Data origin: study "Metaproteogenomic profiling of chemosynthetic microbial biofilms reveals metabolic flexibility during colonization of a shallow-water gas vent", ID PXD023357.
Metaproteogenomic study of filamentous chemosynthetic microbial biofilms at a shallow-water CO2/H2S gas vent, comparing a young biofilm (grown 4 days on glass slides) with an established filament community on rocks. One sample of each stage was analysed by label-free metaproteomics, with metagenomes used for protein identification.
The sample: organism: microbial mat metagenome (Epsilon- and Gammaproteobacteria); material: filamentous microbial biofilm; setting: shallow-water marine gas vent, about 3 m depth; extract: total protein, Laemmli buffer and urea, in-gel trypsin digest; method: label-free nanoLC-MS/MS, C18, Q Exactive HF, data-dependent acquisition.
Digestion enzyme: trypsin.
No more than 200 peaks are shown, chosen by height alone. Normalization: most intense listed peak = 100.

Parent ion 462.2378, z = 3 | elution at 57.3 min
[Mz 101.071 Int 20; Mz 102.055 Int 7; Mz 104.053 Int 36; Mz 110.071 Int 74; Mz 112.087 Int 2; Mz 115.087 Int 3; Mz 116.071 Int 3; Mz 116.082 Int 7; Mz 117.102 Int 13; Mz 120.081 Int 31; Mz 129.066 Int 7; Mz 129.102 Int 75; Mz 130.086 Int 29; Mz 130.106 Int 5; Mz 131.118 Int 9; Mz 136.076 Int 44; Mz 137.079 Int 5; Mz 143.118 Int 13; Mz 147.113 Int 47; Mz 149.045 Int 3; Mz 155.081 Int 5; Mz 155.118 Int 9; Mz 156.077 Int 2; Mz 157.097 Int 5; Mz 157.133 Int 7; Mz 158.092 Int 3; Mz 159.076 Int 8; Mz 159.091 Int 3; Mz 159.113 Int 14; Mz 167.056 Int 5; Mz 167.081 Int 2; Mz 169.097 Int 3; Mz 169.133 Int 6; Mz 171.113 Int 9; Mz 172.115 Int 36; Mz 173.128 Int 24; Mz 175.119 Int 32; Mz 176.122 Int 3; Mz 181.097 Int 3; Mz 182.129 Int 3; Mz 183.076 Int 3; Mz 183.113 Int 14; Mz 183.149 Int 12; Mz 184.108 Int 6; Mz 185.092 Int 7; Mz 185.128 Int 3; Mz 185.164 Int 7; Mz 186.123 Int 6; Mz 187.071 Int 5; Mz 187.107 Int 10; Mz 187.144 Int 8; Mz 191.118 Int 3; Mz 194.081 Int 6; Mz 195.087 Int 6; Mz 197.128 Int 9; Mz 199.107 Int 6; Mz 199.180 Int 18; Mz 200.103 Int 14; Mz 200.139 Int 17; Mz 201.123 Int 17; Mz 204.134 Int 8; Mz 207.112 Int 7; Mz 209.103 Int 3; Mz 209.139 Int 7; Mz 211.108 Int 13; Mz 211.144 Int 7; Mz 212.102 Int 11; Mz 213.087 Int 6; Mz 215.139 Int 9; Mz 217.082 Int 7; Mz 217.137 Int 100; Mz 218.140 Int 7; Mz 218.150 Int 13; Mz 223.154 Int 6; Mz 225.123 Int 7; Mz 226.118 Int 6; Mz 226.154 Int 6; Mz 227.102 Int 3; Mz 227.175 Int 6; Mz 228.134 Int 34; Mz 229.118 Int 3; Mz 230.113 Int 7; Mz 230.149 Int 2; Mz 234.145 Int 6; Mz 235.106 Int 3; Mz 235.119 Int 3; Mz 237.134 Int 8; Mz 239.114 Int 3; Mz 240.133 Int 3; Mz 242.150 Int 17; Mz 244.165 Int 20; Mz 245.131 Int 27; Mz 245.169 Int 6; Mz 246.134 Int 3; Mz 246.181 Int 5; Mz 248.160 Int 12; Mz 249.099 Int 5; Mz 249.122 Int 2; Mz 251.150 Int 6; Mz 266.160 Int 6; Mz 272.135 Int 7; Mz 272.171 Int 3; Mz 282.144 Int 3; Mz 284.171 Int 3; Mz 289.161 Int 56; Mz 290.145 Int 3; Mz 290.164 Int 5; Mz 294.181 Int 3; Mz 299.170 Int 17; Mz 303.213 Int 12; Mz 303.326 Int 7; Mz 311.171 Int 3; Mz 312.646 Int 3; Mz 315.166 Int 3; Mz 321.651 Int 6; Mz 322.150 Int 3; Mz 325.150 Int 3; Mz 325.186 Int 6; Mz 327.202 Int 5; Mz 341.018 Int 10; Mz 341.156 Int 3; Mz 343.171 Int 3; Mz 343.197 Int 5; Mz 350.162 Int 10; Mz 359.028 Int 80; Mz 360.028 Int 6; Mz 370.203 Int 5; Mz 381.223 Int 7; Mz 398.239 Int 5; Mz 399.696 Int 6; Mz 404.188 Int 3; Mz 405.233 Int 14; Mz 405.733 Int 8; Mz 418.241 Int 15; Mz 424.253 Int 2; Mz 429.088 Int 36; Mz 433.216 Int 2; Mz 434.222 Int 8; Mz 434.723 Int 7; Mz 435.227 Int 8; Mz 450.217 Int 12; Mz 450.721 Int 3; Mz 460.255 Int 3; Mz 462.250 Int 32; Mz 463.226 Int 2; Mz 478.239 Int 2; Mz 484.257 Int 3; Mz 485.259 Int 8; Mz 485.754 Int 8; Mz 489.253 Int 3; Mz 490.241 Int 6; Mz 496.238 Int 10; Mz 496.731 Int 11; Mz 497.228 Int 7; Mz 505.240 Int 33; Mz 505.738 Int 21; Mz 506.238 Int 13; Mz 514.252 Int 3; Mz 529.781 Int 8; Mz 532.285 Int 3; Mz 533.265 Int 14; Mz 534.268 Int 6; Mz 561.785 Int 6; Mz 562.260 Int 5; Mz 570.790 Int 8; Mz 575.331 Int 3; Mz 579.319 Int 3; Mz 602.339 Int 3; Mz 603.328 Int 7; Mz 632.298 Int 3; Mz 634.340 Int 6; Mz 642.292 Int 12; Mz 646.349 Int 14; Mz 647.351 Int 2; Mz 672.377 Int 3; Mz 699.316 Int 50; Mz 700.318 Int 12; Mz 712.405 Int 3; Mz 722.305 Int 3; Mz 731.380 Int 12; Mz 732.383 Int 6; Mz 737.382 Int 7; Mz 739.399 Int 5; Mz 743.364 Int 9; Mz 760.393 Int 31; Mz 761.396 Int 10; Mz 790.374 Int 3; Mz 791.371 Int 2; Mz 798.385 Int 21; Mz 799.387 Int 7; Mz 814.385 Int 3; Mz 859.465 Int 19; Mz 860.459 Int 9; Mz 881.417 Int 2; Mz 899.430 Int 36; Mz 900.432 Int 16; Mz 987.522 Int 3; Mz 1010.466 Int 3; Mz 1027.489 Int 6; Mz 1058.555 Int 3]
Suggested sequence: MIIQTVGHTDNR, probability 99%
Modified residues: none
Elemental formula: C57H97N19O19S
Backbone bonds with an ion: 10 of 11
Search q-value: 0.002
Ions assigned:
101.07	immonium Q
104.05	immonium M
110.07	immonium H
112.09	immonium R-NH3
158.09	y1-NH3
175.12	y1
176.12	y1 13C
217.14	a2
218.14	a2 13C
245.13	b2
246.13	b2 13C
272.14	y2-NH3
289.16	y2
290.16	y2 13C
312.65	y5-H2O^2
321.65	y5^2
322.15	y5^2 13C
325.19	IQT-H2O internal
341.16	y6-H2O^2
343.20	IQT internal
350.16	y6^2
399.70	y7^2
404.19	y3
450.22	y8^2
450.72	y8^2 13C
505.24	y4
506.24	y4 13C
514.25	y9^2
561.79	y10-H2O^2
570.79	y10^2
642.29	y5
699.32	y6
700.32	y6 13C
798.39	y7
799.39	y7 13C
881.42	y8-H2O
899.43	y8
900.43	y8 13C
1010.47	y9-NH3
1027.49	y9